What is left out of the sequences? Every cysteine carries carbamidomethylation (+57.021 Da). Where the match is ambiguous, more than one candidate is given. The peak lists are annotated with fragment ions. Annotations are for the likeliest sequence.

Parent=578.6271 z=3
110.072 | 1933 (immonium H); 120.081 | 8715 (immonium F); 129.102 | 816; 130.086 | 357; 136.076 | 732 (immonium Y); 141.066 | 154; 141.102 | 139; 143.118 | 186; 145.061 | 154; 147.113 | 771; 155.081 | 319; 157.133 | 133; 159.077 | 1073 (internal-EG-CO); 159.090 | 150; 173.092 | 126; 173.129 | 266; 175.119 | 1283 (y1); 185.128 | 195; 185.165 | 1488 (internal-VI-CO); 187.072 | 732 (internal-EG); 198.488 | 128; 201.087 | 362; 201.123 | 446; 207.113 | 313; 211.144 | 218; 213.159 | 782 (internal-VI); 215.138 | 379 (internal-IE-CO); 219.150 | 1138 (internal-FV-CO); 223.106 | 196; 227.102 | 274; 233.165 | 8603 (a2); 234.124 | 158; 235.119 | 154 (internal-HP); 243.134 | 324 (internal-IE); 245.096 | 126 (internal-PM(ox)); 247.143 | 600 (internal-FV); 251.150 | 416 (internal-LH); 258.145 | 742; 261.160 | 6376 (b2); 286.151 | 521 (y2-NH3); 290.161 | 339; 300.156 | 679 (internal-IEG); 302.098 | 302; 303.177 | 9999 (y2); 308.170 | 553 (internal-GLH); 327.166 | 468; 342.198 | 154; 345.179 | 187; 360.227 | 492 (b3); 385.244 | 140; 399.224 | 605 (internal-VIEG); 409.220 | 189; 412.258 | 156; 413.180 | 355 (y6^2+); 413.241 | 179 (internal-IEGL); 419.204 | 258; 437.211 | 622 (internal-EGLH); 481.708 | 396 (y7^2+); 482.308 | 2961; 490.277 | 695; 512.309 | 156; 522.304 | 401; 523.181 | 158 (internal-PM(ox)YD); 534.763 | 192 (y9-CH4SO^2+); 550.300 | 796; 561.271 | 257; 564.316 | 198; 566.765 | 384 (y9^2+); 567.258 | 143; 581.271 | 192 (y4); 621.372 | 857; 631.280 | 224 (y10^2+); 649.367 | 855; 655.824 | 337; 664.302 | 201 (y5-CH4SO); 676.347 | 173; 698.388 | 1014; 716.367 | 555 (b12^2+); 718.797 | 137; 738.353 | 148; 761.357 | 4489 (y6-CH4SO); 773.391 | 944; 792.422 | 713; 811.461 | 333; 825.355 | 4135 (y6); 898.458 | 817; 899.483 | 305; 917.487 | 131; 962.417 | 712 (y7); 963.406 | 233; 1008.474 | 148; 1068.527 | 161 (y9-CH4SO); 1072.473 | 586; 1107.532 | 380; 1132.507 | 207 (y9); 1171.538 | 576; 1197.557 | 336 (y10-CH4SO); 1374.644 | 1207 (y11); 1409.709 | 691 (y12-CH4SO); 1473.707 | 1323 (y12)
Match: IFVIEGLHPM(ox)YDQR (99%)
Modifications: oxidation on M10 | Formula: C79H120N20O22S | Precursor neutral mass: 1732.859 Da | Order not shown by the fragments: I1-F2, G6-L7, P9-M10, Y11-D12

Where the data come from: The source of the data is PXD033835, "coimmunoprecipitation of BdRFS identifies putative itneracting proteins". The sample is from Brachypodium distachyon. Sample conditions: material: leaf; health: healthy; extract: co-immunoprecipitation eluate, in-gel trypsin digest. For digestion, trypsin was used. Instrument: Q Exactive HF. The peak lists were processed by MaxQuant, which moves fragments of known charge to their 1+ m/z.